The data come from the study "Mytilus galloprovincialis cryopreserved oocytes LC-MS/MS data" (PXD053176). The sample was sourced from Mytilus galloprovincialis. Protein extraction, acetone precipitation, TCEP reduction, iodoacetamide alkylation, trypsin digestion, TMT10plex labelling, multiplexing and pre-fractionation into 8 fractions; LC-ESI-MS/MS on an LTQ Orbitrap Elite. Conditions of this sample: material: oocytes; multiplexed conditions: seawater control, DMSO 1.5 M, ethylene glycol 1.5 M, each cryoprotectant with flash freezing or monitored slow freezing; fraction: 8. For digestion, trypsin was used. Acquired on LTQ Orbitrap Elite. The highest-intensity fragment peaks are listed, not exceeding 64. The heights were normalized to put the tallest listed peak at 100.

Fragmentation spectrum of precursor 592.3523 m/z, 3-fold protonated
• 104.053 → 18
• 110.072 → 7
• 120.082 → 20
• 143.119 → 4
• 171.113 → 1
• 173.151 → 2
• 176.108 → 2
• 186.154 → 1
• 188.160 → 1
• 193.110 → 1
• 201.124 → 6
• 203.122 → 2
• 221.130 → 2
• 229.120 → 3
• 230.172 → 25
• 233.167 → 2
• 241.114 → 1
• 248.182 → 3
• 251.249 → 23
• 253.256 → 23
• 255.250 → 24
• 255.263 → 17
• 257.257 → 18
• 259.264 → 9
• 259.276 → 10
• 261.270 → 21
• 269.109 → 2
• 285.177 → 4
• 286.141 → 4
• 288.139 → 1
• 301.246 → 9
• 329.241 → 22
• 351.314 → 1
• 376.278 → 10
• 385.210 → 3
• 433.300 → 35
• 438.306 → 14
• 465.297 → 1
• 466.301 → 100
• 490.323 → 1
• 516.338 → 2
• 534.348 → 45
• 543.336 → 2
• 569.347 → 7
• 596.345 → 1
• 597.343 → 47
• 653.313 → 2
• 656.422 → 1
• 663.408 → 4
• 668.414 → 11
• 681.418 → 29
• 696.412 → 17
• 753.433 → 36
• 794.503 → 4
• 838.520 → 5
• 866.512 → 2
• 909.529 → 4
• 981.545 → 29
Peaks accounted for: y1 376.278; y2 433.300; y3 534.348; y4 681.418; y5 794.503; y6 909.529; b1 329.241; b2 466.301; b3 597.343; b4 696.412; b5 753.433; b6 866.512; b7 981.545; y3-18 516.338; y4-18 663.408; a1 301.246; a2 438.306; a3 569.347; a4 668.414; a6 838.520; int. GI-28 143.119; int. GI 171.113; int. ID-28 201.124; int. ID 229.120; int. HM-28 241.114; int. HM 269.109; int. GID 286.141; int. MVG 288.139; int. VGID 385.210; imm. M 104.053; imm. H 110.072; imm. F 120.082; whole tag 230.172
Potential peptides:
* [TMT6plex]-VHMVGIDIFTGK[TMT6plex] [99%]
Bonds covered: 11 of 11 | Protein match: Translation initiation factor 5A (MGAL_10B070807, A0A8B6BUC5) | Residues whose order the peaks leave open: none